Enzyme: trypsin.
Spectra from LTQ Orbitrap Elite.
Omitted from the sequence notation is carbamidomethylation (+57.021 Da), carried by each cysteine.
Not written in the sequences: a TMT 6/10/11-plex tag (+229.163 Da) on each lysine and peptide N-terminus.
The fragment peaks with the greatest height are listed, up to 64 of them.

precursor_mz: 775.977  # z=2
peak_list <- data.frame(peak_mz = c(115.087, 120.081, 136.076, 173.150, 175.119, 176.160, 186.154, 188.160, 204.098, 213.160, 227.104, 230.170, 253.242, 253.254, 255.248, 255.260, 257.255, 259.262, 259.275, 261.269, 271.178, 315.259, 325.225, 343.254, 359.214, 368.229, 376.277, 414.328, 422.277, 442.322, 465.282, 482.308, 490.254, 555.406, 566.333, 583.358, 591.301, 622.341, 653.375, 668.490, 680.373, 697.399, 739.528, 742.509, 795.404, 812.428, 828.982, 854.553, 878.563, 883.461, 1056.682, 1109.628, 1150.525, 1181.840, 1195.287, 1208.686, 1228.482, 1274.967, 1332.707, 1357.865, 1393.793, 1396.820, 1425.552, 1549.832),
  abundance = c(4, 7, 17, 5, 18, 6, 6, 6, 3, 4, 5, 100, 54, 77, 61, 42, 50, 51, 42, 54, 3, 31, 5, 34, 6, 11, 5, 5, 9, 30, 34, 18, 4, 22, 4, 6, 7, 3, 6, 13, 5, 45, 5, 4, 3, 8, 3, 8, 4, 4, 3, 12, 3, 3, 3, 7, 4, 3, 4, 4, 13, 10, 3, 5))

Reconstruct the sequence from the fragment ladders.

Precursor m/z = 775.977, charge = 2+, neutral mass = 1549.939 Da.

y series, C-terminal residue first, counted from water plus a proton (19.018):
y1 175.119: +156.101 = R
y(n) 482.308: +307.189 = residues not identified by this step
y(n) 583.358: +101.050 = T
y(n) 697.399: +114.041 = N
y(n) 812.428: +115.029 = a mass that would fit D
y(n) 883.461: +71.033 = A
y(n) 1109.628: +226.167 = a mass that would fit L/I + L/I
From the final y ion to the full peptide (MH+): 441.32 = a gap, perhaps L/I + V, after taking off the terminal +229.16

b series, N-terminal end first, starting from the mass of a proton (1.007):
b1 343.254: +342.247 = L/I with the terminal +229.16
b2 442.322: +99.068 = V
b3 555.406: +113.084 = L/I
b4 668.490: +113.084 = L/I
b5 739.528: +71.038 = A
b6 854.553: +115.025 = a mass that would fit D

These steps get as far as LVLLA[115.025 Da]NT[307.189 Da]R, leaving the gaps open. Each L may be isoleucine.

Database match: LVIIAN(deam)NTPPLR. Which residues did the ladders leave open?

115.025 = N(deam) (calculated 115.027)
307.189 = PPL (calculated 307.190)
The peptide's calculated mass is 1549.939 Da.

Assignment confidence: near certain
Peak labels: y1 175.12, y4 482.31, y5 583.36, y6 697.40, y7 812.43, y8 883.46, y10 1109.63, b1 343.25, b2 442.32, b3 555.41, b4 668.49, b5 739.53, b6 854.55, y2-17 271.18, y3-17 368.23, y4-17 465.28, y5-17 566.33, y6-17 680.37, y7-17 795.40, a1 315.26, a2 414.33, tag ion 230.17